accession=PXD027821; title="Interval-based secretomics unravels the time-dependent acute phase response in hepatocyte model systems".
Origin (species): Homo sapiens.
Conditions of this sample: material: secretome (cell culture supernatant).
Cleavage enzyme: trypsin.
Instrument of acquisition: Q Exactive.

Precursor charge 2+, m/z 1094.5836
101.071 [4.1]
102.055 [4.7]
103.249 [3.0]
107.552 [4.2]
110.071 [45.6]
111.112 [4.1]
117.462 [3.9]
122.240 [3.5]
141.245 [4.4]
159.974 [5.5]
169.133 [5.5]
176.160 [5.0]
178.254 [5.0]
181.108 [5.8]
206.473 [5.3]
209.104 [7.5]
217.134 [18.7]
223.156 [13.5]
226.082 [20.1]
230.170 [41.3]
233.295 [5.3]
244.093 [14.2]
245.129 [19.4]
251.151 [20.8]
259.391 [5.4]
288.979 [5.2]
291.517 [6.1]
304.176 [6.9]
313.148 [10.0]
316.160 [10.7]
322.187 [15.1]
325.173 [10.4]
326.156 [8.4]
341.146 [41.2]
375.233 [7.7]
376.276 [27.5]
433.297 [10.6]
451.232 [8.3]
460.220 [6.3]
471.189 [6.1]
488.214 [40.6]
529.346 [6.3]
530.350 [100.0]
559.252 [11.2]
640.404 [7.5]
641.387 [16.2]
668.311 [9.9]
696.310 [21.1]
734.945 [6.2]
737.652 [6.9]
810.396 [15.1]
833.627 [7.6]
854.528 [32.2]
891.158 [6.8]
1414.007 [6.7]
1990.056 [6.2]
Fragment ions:
  101.07 imm(Q)
  102.06 a1
  110.07 imm(H)
  181.11 internal AH-CO
  209.10 internal AH
  217.13 internal PF-CO
  223.16 internal HL-CO
  226.08 b2-H2O
  230.17 whole tag
  244.09 b2
  245.13 internal PF
  251.15 internal HL
  313.15 a3
  322.19 internal AHL
  341.15 b3
  376.28 y1
  433.30 y2
  451.23 internal HLAE
  460.22 a4
  471.19 b4-NH3
  488.21 b4
  530.35 y3
  559.25 b5
  641.39 y4-NH3
  668.31 a6
  696.31 b6
  854.53 y6
Rank 1: [+42.0106]-SNPFAHLAEPLDPVQPGK[+229.1629], high
PTMs: acetylation on the N-terminus and a TMT 6/10/11-plex tag on K18
Precursor mass error: -0.0 ppm
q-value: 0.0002
Protein: Cytoplasmic aconitate hydratase (ACO1, P21399)
Position in protein: 2-19
Measured neutral mass: 2187.153 Da